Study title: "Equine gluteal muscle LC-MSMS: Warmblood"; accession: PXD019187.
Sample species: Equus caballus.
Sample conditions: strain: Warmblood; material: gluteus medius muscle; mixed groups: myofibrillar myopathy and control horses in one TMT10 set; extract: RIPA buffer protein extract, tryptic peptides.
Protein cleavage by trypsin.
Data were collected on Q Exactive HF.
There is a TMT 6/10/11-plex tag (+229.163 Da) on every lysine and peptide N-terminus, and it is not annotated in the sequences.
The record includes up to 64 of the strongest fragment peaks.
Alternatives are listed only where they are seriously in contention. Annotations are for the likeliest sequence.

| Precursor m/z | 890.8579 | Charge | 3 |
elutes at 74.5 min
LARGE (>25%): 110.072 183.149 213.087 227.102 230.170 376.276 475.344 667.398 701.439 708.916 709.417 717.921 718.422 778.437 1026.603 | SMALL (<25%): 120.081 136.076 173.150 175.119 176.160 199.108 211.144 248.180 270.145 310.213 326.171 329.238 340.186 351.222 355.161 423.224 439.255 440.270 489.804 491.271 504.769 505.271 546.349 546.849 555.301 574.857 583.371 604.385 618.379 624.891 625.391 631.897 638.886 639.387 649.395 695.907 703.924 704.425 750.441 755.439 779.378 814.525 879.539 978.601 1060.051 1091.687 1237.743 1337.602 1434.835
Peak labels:
y1	376.28
y2	475.34
y3	604.39
y4	701.44
y4++	351.22
y5	814.53
y7	1026.60
b3	879.54
b3++	440.27
b4	978.60
b4++	489.80
b5	1091.69
b5++	546.35
b6++	574.86
b7++	638.89
b8++	667.40
b9	1434.84
b9++	717.92
b9-H2O++	708.92
PI-CO internal	183.15
TP internal	199.11
PI internal	211.14
PD internal	213.09
PE internal	227.10
IPD internal	326.17
LPE internal	340.19
PIPD internal	423.22
IPDL internal	439.26
immonium Y	136.08
tag ion	230.17
b5++ isotope	546.85
b7++ isotope	639.39
b9-H2O++ isotope	709.42
b9++ isotope	718.42
Best candidate: YKEVIGQGTPIPDLPEVK - firm
Modifications: only the fixed ones
Precursor error: -3.5 ppm
Protein match: Nebulin (NEB, F6U1P4)
Position in protein: 7397-7414
Taxon: Equus caballus
Measured neutral mass: 2669.552 Da
Order not fixed by the main ion series: Y1-E3, P10-I11, P12-D13